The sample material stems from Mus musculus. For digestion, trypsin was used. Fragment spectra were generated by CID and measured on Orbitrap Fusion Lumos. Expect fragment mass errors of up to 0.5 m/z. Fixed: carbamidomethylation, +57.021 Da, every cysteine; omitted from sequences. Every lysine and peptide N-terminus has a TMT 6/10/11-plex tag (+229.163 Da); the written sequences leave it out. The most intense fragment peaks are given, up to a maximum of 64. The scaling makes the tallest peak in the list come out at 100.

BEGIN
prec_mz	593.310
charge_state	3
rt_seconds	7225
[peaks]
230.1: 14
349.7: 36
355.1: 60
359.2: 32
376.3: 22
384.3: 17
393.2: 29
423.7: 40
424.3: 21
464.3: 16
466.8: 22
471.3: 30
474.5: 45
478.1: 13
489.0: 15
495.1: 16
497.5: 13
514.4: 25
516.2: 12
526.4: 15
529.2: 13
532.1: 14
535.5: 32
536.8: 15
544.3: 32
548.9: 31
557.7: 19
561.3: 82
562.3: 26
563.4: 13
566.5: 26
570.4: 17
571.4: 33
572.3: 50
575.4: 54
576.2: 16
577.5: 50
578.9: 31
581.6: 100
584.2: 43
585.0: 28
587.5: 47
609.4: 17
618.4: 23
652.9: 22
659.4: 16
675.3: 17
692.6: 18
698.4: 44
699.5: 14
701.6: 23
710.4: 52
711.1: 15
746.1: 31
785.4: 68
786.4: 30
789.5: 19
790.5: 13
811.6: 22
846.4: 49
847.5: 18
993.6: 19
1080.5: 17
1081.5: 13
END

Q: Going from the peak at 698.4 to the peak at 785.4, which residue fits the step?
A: The step is 87.0; serine (S) has residue mass 87.0 and matches it.

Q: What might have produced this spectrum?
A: IQFGNGFSHSDALR, 99%

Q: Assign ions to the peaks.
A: 359.2 -> y(3); 561.3 -> y(5); 698.4 -> y(6); 349.7 -> y(6)++; 785.4 -> y(7); 393.2 -> y(7)++; 466.8 -> y(8)++; 495.1 -> y(9)++; 471.3 -> b(2); 618.4 -> b(3); 675.3 -> b(4); 789.5 -> b(5); 846.4 -> b(6); 993.6 -> b(7); 497.5 -> b(7)++; 1080.5 -> b(8); 609.4 -> b(9)++; 652.9 -> b(10)++; 710.4 -> b(11)++; 746.1 -> b(12)++; 587.5 -> p-H2O+++; 562.3 -> y(5) isotope; 699.5 -> y(6) isotope; 786.4 -> y(7) isotope; 790.5 -> b(5) isotope; 847.5 -> b(6) isotope; 1081.5 -> b(8) isotope

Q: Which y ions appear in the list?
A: y3, y5, y6, y7, y8 and y9.

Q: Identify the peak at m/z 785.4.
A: Assignment for m/z 785.4: y(7), i.e. the last 7 residues (SHSDALR), charge 1+.